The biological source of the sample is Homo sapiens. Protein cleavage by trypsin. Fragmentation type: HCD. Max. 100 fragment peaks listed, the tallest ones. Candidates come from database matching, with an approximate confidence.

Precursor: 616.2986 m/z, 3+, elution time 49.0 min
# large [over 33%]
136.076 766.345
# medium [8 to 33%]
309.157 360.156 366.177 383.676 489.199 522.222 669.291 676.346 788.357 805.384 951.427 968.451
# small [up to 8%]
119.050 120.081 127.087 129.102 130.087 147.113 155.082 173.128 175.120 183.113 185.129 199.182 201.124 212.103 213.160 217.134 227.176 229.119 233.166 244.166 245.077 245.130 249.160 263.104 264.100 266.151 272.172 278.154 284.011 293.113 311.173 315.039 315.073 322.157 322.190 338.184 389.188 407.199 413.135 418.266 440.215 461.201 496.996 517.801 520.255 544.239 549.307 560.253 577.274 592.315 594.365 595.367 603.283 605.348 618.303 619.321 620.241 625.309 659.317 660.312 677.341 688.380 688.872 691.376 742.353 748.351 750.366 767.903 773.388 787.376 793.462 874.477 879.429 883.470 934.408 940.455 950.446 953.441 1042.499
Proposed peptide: GPPNPNVEYIPFDEMK
P(correct): 99%
Chemical formula: C84H123N19O26S
Calculated mass: 1845.8607 Da
Intensity explained: 83%
Bonds covered: 12 of 15
Organism: Homo sapiens
Residues whose order the peaks leave open: G1-P2, P3-N4, P5-N6
Interpreted peaks: 120.081 imm F, 127.087 a2, 129.102 y1-H2O, 130.087 y1-NH3, 136.076 imm Y, 147.113 y1, 155.082 b2, 201.124 int VE-CO, 212.103 int PN, 217.134 int PF-CO, 229.119 int VE, 245.077 int DE, 245.130 int PF, 263.104 int FD, 278.154 y2, 293.113 int EY, 309.157 int PPN, 311.173 int PNV, 338.184 a4, 360.156 int PFD, 366.177 b4, 383.676 y6++, 389.188 y3-H2O, 407.199 y3, 440.215 y7++, 489.199 int PFDE, 520.255 int PPNPN, 522.222 y4, 560.253 b6-NH3, 577.274 b6, 619.321 int PPNPNV, 620.241 int PFDEM, 659.317 b7-NH3, 669.291 y5, 676.346 b7, 766.345 y6, 787.376 b8-H2O, 788.357 b8-NH3, 805.384 b8, 879.429 y7, 940.455 a9, 950.446 b9-H2O, 951.427 b9-NH3, 968.451 b9, 1042.499 y8